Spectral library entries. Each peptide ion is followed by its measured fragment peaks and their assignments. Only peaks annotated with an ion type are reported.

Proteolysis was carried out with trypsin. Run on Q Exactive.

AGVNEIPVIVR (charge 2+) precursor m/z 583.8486
[84.046, 5%] <imm(E-H2O)> / [86.097, 92%] <imm(L/I)> / [87.056, 6%] <imm(N)> / [101.072, 11%] <a2> / [102.056, 11%] <imm(E)> / [129.066, 10%] <b2> /
[175.120, 47%] <y1> / [197.130, 14%] <int PV> / [200.141, 5%] <a3> / [214.120, 19%] <int VN> / [226.084, 6%] <int NE-H2O> / [228.135, 41%] <b3> /
[244.094, 57%] <int NE> / [271.141, 14%] <int GVN> / [274.189, 6%] <y2> / [292.201, 11%] <y5++> / [310.214, 5%] <int IPV> / [325.153, 17%] <b4-NH3> /
[342.179, 14%] <b4> / [343.164, 20%] <int VNE> / [357.178, 32%] <int NEI> / [387.274, 10%] <y3> / [443.229, 6%] <a5> / [454.195, 29%] <b5-NH3> /
[471.222, 39%] <b5> / [696.480, 99%] <y6> / [825.524, 53%] <y7> / [922.542, 11%] <y8-NH3> / [939.568, 100%] <y8>
Probability correct: 99%

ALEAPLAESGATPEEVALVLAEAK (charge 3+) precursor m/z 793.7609
[169.098, 6%] <int AP> / [171.113, 6%] <int VA> / [183.149, 12%] <int PL-CO> / [185.129, 81%] <b2> / [199.107, 23%] <int TP> / [201.087, 15%] <int EA> /
[201.124, 5%] <y2-NH3> / [211.144, 7%] <int PL> / [213.160, 6%] <int LV> / [218.151, 29%] <y2> / [227.103, 37%] <int PE> / [282.183, 21%] <int APL> /
[284.197, 6%] <int VAL> / [314.172, 63%] <b3> / [317.147, 5%] <int SGAT> / [328.152, 6%] <int TPE> / [329.183, 19%] <y3-H2O> / [347.195, 13%] <y3> /
[356.146, 67%] <int PEE> / [385.208, 37%] <b4> / [411.225, 34%] <int LEAP> / [418.231, 41%] <y4> / [455.217, 18%] <int PEEV> / [482.265, 23%] <b5> /
[498.260, 6%] <int PLAES> / [526.256, 14%] <int PEEVA> / [531.315, 43%] <y5> / [595.345, 19%] <b6> / [630.383, 47%] <y6> / [634.861, 65%] <y12++> /
[639.335, 14%] <int PEEVAL> / [666.384, 16%] <b7> / [685.385, 11%] <y13++> / [743.469, 59%] <y7> / [795.428, 23%] <b8> / [814.507, 96%] <y8> /
[882.454, 12%] <b9> / [913.573, 37%] <y9> / [921.467, 6%] <b10-H2O> / [939.487, 12%] <b10> / [989.034, 14%] <y20-H2O++> / [1010.515, 22%] <b11> /
[1042.626, 28%] <y10> / [1093.559, 6%] <b12-H2O> / [1111.570, 33%] <b12> / [1171.656, 17%] <y11> / [1268.714, 100%] <y12> / [1369.763, 11%] <y13>
Probability correct: 99%

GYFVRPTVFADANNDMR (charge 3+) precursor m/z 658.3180
[136.076, 86%] <imm(Y)> / [175.120, 55%] <y1> / [193.099, 100%] <a2> / [221.093, 15%] <b2> / [306.160, 82%] <y2> / [368.162, 13%] <b3> /
[623.335, 15%] <b5> / [649.271, 18%] <y5> / [720.315, 56%] <y6> / [803.413, 14%] <b7-H2O> / [821.440, 17%] <b7> / [835.342, 86%] <y7> /
[876.939, 65%] <y15++> / [892.507, 51%] <a8> / [906.381, 56%] <y8> / [920.501, 82%] <b8> / [1067.576, 14%] <b9>
Probability correct: 99%

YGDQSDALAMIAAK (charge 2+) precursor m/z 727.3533
[101.072, 11%] <imm(Q)> / [104.054, 2%] <imm(M)> / [129.103, 9%] <y1-H2O> / [130.087, 5%] <y1-NH3> / [136.077, 100%] <imm(Y)> / [147.114, 15%] <y1> /
[173.057, 6%] <int GD> / [193.099, 6%] <a2> / [200.141, 3%] <y2-H2O> / [216.099, 3%] <int QS> / [218.151, 18%] <y2> / [221.093, 21%] <b2> /
[244.094, 14%] <int DQ> / [256.168, 2%] <int ALA> / [289.188, 33%] <y3> / [300.157, 6%] <int DAL> / [301.115, 7%] <int GDQ> / [316.172, 5%] <int LAM> /
[331.126, 2%] <int DQS> / [336.121, 24%] <b3> / [371.195, 3%] <int DALA> / [387.208, 5%] <int ALAM> / [402.273, 20%] <y4> / [436.184, 3%] <a4> /
[447.153, 4%] <b4-NH3> / [464.181, 9%] <b4> / [533.197, 3%] <b5-H2O> / [533.314, 18%] <y5> / [550.795, 7%] <y11-H2O++> / [551.211, 3%] <b5> /
[604.352, 35%] <y6> / [717.437, 23%] <y7> / [788.474, 20%] <y8> / [903.505, 31%] <y9> / [921.395, 3%] <b9> / [990.535, 55%] <y10> /
[1101.571, 8%] <y11-NH3> / [1233.624, 6%] <y12> / [1290.640, 15%] <y13>
Probability correct: 99%

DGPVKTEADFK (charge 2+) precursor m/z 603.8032
[84.082, 24%] <imm(K-NH3)> / [120.081, 25%] <imm(F)> / [129.103, 53%] <y1-H2O> / [130.087, 14%] <y1-NH3> / [147.113, 45%] <y1> / [252.099, 7%] <b3-H2O> /
[270.110, 24%] <b3> / [276.172, 9%] <y2-H2O> / [294.182, 100%] <y2> / [341.183, 24%] <a4> / [369.179, 12%] <b4> / [517.782, 16%] <y9++> /
[546.292, 51%] <y10++> / [594.803, 20%] <p-H2O++> / [692.325, 9%] <y6-H2O> / [710.340, 31%] <y6> / [798.403, 17%] <b8> / [838.433, 28%] <y7> /
[913.429, 33%] <b9>
Probability correct: 99%